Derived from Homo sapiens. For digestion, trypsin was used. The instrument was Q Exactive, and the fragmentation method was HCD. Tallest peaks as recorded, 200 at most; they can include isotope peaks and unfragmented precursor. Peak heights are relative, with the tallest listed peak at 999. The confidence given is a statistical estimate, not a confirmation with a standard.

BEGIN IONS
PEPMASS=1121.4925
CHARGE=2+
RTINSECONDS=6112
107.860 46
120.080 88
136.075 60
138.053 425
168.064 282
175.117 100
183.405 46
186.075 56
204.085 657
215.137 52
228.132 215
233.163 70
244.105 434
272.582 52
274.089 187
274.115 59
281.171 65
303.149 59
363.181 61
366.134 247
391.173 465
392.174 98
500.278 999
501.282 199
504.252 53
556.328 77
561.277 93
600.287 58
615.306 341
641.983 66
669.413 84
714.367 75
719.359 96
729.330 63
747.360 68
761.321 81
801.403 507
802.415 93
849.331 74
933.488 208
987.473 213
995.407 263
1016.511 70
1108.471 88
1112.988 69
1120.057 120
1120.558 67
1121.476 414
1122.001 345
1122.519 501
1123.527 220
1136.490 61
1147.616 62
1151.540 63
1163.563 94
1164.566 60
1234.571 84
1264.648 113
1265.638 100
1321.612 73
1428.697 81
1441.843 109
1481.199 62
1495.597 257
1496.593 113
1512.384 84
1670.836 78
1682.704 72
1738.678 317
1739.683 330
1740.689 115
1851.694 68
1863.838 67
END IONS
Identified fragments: 120.080 Imm-F, 136.075 Imm-Y, 175.117 y1, 244.105 b2, 363.181 a3, 391.173 b3, 392.174 b3 13C, 500.278 y4, 501.282 y4 13C, 504.252 b4, 561.277 b5, 615.306 y5, 714.367 y6, 719.359 a6, 747.360 b6, 801.403 y7, 987.473 y8, 1112.988 parent-17(2+), 1495.597 y12, 1496.593 y12 13C
Leading candidate: GWFLGWDDDYWSVDPLDR, probability 0.99
Mass error: -4.4 ppm
Intensity explained: 37%
Bonds covered: 11 of 17
Protein: Gelsolin (GSN, P06396)
Organism: Homo sapiens
Specificity: one end was not made by the enzyme
Stretches of unproven order: G1-W2, D7-Y10, P15-D17